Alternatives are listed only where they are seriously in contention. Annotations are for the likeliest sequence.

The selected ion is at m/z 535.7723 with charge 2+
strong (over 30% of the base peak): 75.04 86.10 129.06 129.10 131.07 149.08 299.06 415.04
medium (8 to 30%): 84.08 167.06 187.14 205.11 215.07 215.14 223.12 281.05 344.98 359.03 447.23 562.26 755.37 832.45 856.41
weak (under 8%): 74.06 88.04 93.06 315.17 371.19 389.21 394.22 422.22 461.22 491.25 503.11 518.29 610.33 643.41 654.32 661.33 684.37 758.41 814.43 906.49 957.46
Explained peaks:
491.25	y4
654.32	y5
755.37	y6
856.41	y7
957.46	y8
215.14	b2
129.10	y1-H2O
187.14	a2
74.06	immonium T
84.08	immonium K-NH3
86.10	immonium L/I
88.04	immonium D
Candidate: LTTTYDQTK - 0.99
Modifications: none | Molecular formula: C46H75N11O18 | Error: +0.8 ppm | Bonds covered: 5 of 8 | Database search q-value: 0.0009 | Protein's organism: Plasmodium falciparum | Neutral mass: 1069.530 Da | Residues whose order the peaks leave open: D6-K9

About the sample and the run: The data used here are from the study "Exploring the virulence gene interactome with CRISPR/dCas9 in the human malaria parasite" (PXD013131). Biological source: Plasmodium falciparum 3D7. Sample details: strain: 3D7. Digested with trypsin. MS2 spectra: HCD, acquired on Q Exactive HF-X.